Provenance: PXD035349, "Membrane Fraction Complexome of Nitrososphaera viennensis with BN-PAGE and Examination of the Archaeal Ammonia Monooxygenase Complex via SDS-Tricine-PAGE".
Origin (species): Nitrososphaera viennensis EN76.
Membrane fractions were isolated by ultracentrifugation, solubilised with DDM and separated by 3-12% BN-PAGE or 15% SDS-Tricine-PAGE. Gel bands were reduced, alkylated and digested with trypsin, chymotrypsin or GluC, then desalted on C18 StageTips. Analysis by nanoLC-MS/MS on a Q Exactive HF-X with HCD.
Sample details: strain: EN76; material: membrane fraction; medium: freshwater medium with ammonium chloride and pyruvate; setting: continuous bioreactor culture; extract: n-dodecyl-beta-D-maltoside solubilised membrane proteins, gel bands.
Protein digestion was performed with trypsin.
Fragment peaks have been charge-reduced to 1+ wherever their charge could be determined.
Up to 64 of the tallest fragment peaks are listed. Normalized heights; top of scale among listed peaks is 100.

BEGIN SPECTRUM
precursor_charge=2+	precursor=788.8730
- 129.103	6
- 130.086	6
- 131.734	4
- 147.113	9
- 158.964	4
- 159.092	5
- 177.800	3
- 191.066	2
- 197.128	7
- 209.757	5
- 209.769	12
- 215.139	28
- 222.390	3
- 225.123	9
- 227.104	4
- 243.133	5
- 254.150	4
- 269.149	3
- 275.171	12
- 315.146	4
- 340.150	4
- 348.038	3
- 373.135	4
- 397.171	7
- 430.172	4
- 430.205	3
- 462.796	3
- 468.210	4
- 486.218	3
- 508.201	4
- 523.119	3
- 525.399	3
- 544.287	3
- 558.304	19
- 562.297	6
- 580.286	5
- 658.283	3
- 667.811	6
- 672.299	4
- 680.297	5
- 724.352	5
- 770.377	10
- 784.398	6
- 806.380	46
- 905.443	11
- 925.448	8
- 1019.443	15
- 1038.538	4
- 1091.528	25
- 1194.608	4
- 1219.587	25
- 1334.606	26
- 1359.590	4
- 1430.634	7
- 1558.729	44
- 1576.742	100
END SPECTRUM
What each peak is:
147.11: y1
275.17: y3
558.30: y5
806.38: y7
905.44: y8
1091.53: y9
1219.59: y11
1334.61: y12
667.81: y12++
724.35: y13++
243.13: b2
486.22: b5
672.30: b6
1019.44: b9
1359.59: b12
1430.63: b13
129.10: y1-H2O
130.09: y1-NH3
225.12: b2-H2O
340.15: b3-H2O
397.17: b4-H2O
468.21: b5-H2O
215.14: a2
1576.74: p
197.13: VP internal
315.15: GAW internal
430.17: DGAW internal
159.09: immonium W
Best candidate: EIDGAWVPEPWGAK, carrying a sodium ion in place of a proton (+21.982 Da) at an undetermined site
Probability correct: 90%
Observed mass: 1575.731 Da